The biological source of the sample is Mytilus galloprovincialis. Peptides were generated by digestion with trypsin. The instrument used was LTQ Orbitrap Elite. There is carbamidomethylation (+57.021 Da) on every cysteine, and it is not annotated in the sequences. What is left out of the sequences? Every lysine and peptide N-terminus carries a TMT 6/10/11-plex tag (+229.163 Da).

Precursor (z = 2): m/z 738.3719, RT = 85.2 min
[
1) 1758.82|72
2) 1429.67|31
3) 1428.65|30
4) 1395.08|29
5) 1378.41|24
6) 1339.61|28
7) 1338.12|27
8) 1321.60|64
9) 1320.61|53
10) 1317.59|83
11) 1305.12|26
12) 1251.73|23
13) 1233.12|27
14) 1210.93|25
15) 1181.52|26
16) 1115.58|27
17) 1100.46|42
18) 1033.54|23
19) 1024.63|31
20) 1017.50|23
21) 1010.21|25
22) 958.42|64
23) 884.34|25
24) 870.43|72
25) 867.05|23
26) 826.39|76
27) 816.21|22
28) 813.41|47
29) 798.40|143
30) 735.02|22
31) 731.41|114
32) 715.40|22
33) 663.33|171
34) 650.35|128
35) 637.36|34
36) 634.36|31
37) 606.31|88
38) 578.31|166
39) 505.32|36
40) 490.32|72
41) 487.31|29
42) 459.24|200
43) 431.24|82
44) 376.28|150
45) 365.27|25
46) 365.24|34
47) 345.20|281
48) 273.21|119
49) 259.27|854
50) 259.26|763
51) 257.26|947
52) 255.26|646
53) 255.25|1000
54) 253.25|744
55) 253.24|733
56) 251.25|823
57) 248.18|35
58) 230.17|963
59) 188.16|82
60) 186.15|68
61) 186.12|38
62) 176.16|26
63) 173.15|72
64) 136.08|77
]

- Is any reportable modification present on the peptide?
  Nope.

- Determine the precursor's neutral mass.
  First m/z − 1.00728, then × 2: 1474.729 Da.

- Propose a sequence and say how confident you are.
    DNFGYCNK 0.99

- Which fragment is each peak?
  imm(Y): 136.08
cleaved tag: 230.17
b(1): 345.20
y(1): 376.28
a(2): 431.24
b(2): 459.24
y(2): 490.32
a(3): 578.31
b(3): 606.31
y(3): 650.35
b(4): 663.33
a(5): 798.40
y(4): 813.41
b(5): 826.39
y(5): 870.43
y(6): 1017.50
b(7): 1100.46

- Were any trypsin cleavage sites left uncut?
  Missed sites: 0.

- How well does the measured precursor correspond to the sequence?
  The m/z should be 738.3713 in theory, so the error is +0.8 ppm.

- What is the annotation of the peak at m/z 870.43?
  m/z 870.43 is assigned as y(5), that is, the last 5 residues (GYCNK), charge 1+.